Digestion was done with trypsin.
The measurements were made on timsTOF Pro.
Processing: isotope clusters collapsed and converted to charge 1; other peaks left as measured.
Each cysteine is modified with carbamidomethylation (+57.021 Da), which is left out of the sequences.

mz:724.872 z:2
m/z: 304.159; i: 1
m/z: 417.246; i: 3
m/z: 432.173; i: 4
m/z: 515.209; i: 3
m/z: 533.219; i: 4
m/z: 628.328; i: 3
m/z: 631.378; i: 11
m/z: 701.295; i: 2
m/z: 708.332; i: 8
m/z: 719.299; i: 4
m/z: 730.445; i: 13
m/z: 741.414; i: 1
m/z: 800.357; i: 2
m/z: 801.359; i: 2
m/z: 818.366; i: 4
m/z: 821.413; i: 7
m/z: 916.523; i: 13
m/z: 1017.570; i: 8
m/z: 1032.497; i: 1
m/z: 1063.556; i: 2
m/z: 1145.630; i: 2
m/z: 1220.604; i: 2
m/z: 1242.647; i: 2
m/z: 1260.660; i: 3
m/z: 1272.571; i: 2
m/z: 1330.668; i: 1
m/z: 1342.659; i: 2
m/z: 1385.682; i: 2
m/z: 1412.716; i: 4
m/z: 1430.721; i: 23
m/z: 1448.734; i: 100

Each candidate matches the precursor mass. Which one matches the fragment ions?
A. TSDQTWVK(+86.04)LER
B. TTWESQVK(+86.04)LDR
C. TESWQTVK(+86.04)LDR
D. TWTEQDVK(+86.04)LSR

Chosen: A (TSDQTWVK(+86.04)LER). How many b and y ions does each candidate match? 13 for A, 0 for B, 0 for C and 0 for D.

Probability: 0.90
Ion assignments: 304.159 [y_2], 417.246 [y_3], 432.173 [b_4], 515.209 [b_5-H2O], 533.219 [b_5], 631.378 [y_4], 701.295 [b_6-H2O], 719.299 [b_6], 730.445 [y_5], 800.357 [b_7-H2O], 818.366 [b_7], 916.523 [y_6], 1017.570 [y_7], 1032.497 [b_8], 1145.630 [y_8], 1242.647 [y_9-H2O], 1260.660 [y_9], 1330.668 [y_10-NH3], 1448.734 [parent]